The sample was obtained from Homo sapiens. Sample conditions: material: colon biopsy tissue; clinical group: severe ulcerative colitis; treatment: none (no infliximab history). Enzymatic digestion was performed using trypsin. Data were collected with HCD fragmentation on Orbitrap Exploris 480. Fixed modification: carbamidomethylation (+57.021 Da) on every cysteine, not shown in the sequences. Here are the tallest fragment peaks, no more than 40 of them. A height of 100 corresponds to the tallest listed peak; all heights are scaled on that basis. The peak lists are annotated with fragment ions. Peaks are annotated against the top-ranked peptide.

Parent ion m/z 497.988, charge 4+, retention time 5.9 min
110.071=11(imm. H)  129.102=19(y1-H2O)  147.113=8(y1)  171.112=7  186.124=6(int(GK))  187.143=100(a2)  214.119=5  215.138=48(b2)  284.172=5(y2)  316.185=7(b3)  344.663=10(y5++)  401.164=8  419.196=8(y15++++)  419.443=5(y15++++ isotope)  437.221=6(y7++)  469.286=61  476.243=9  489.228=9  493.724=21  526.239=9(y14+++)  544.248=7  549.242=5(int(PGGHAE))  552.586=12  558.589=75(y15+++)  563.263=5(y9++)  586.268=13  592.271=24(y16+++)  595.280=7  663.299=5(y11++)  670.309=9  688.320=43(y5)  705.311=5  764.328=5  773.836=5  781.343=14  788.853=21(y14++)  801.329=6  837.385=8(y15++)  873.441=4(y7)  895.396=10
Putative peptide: TLTPGGHAEHDGKPFCHK
Match confidence: confident
PTMs: only the fixed ones; Share of listed intensity explained: 67%; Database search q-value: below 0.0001; Protein match: Cysteine-rich protein 2 (CRIP2, P52943); Location: 38-55; Species: Homo sapiens; Measured neutral mass: 1987.923 Da; Order taken from the database: T1-L2, G5-H7, A8-E9, H10-D11, G12-K13, P14-C16